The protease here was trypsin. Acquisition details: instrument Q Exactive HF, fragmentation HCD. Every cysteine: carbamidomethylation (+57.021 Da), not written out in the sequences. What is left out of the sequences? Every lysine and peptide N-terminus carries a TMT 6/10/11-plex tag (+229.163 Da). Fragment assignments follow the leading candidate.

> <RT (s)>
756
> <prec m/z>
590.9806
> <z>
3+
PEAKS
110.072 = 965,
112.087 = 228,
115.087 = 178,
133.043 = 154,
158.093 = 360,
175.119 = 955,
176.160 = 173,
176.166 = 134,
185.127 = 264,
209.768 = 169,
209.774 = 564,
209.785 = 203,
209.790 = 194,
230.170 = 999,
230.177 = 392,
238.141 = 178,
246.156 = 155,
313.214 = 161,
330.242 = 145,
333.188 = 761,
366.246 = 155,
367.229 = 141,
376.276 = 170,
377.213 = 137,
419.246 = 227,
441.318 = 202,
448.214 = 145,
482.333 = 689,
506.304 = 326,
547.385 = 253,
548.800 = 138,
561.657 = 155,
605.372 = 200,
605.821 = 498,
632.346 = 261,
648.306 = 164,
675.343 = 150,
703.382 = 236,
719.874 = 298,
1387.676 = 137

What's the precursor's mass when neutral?
By the relation M = (m/z − 1.00728) × 3, M is 1769.920 Da.

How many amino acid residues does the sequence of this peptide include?
14 residues.

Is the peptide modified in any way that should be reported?
No, none to report.

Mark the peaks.
y1 +R at 175.119, y2 +A at 246.156, y3 +S at 333.188, y4 +D at 448.214, y6 +NL at 675.343, b1 +H at 367.229, b8++ at 548.800, b9++ +N at 605.821, b11++ +LD at 719.874, y1-NH3 at 158.093, y13-NH3 at 1387.676, b2-NH3 at 506.304, b3-NH3 at 605.372, imm(H) at 110.072, imm(R-NH3) at 112.087, imm(C(cam)) at 133.043, cleaved tag at 230.170

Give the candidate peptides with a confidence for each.
HRVIGSGCNLDSAR
Match probability: 99%
Lower-ranked matches: none in contention

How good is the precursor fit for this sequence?
The error is +2.4 ppm relative to the theoretical m/z of 590.9792.

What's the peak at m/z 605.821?
That peak, m/z 605.821, is b9++: the first 9 residues (HRVIGSGCN), charge 2+.